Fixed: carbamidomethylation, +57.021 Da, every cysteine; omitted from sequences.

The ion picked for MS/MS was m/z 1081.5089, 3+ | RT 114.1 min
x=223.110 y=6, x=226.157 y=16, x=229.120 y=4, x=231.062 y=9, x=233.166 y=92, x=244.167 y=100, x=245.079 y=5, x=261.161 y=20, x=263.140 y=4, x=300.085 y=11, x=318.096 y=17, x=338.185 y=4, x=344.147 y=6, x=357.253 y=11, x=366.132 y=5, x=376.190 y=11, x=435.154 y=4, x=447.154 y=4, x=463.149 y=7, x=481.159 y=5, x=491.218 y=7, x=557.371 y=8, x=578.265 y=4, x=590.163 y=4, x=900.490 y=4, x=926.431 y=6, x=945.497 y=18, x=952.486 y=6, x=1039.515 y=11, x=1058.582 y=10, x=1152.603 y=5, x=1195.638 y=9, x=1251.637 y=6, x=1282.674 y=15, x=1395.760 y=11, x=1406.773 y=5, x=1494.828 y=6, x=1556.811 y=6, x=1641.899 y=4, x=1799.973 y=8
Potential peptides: {"FIDDSYDEDN(deam)DIGTFVISHIGSEDSLLPK": "70%", "FIDDSYDEDNDIGTFVISHIGSEDSLLPK picked at isotope +1": "20%"}
Deamidation and a 13C precursor both add about 1 Da.
Explained peaks under the best match:
* 226.16 = y2-H2O
* 229.12 = int ID
* 231.06 = int DD
* 233.17 = a2
* 244.17 = y2
* 245.08 = int DE
* 261.16 = b2
* 300.09 = int DDS-H2O
* 318.10 = int DDS
* 338.19 = int ISH
* 344.15 = int IDD
* 357.25 = y3
* 366.13 = int DSY
* 376.19 = b3
* 481.16 = int DDSY
* 491.22 = b4
* 557.37 = y5
* 900.49 = y17++
* 945.50 = y9
* 1058.58 = y10
* 1195.64 = y11
* 1282.67 = y12
* 1395.76 = y13
* 1494.83 = y14
* 1641.90 = y15
* 1799.97 = y17

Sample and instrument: The biological source of the sample is Bombyx mori. Recorded for this sample: material: whole animal; time: egg, freshly laid (white); stage: egg. Proteins were digested with trypsin. Instrument and fragmentation method: Orbitrap Exploris 480, HCD.